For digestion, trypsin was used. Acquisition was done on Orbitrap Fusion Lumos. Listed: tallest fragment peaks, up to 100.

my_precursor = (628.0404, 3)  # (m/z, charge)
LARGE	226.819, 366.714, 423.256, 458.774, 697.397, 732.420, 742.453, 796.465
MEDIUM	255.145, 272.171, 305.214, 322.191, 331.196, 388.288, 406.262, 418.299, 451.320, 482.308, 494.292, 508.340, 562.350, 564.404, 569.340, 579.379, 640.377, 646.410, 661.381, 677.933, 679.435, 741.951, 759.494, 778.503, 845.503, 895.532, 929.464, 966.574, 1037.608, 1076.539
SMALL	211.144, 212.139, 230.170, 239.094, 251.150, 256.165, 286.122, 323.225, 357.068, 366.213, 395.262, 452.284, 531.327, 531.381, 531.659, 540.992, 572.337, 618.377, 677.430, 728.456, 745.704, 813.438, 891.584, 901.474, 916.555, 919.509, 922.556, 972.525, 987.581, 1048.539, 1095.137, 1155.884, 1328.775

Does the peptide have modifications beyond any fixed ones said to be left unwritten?
Yes. Modification list: a TMTpro tag on the N-terminus.

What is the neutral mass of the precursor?
1881.099 Da, found by subtracting 1.00728 from the m/z and multiplying the difference by 3.

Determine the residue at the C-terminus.
Arginine (R).

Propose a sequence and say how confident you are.
(tmtpro)-TPSAALAAVVGASPLPR - confident

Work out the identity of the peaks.
272.171 y2
482.308 y4
569.340 y5
640.377 y6
697.397 y7
796.465 y8
895.532 y9
966.574 y10
1037.608 y11
406.262 b1
661.381 b4
732.420 b5
845.503 b6
987.581 b8
255.145 y2-NH3
572.337 b3-H2O
562.350 a3
256.165 internal AAL
305.214 intact tag

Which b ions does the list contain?
b1, b4, b5, b6 and b8.